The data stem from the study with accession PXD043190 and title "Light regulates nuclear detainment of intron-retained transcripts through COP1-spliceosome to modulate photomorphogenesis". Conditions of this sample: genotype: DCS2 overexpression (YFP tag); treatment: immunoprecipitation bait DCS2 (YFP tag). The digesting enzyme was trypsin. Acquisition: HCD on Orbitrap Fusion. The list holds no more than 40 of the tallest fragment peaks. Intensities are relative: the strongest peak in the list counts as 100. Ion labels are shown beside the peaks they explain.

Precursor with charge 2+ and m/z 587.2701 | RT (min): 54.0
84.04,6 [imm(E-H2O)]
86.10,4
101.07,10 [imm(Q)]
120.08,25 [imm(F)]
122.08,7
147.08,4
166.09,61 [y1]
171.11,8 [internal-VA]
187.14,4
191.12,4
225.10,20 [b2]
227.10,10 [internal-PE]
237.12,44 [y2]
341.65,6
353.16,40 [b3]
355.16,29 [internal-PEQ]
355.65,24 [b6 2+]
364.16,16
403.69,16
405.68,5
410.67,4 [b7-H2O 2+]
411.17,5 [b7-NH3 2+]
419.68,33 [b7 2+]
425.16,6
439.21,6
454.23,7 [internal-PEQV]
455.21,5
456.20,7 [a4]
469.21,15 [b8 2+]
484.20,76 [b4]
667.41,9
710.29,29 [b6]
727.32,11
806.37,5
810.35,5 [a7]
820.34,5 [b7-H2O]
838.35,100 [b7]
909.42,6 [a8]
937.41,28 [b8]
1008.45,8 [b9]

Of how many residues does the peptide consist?
10 amino acid residues.

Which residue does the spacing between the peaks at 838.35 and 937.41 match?
Gap 99.06: valine (V), residue mass 99.07.

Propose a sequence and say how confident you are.
1) SHQMPEQVAF 99%

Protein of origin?
Clathrin heavy chain 1 (CHC1, Q0WNJ6), residues 107 to 116; number of other genes with the same peptide: 2.

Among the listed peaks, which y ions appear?
y1 and y2.

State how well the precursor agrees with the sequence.
The mass error is -2.4 ppm, as the calculated m/z is 587.2715.